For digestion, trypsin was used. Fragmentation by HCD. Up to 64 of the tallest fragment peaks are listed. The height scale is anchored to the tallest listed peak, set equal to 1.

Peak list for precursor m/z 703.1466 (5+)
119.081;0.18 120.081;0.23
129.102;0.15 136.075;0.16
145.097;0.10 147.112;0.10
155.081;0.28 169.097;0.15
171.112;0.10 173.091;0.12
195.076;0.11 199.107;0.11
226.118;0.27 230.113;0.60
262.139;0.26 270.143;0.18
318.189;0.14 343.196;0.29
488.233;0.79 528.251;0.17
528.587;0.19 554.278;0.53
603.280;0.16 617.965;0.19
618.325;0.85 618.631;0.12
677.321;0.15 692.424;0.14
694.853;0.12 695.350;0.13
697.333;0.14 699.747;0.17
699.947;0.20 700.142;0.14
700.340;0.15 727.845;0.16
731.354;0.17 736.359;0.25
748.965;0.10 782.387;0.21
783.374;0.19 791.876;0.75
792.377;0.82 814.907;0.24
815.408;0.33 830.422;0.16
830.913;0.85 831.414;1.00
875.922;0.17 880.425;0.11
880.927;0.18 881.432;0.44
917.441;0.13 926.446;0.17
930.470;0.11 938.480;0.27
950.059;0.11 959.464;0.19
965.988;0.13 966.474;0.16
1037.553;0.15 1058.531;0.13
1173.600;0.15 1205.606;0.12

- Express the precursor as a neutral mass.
  It comes to 3510.697 Da, via (m/z − 1.00728) × 5.

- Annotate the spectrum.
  {"imm. F": 120.08, "y1-H2O": 129.10, "imm. Y": 136.08, "internal AT-CO": 145.10, "y1": 147.11, "internal PG": 155.08, "internal PA": 169.10, "internal GL": 171.11, "internal AT": 173.09, "internal TP": 199.11, "internal QP": 226.12, "b2": 230.11, "y2": 262.14, "internal PAT": 270.14, "b3": 343.20, "y4": 488.23, "b12³⁺": 528.25, "b12³⁺ 13C": 528.59, "y15³⁺": 554.28, "b5-H2O": 603.28, "b15³⁺": 617.97, "y12²⁺": 697.33, "b11²⁺": 727.85, "y6": 731.35, "y14²⁺": 782.39, "b12²⁺": 791.88, "b12²⁺ 13C": 792.38, "y7": 830.42, "y15²⁺": 830.91, "y15²⁺ 13C": 831.41, "b14²⁺": 875.92, "y16²⁺": 881.43, "b15-H2O²⁺": 917.44, "b15²⁺": 926.45, "y8": 959.46, "y9": 1058.53, "y10": 1205.61}

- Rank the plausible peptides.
  TQLYDKQREEYQPATPGLGMFVEVKDPEDK
Est. probability: 99%

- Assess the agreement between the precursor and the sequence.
  Theory gives m/z 703.1468; the error is then -0.3 ppm.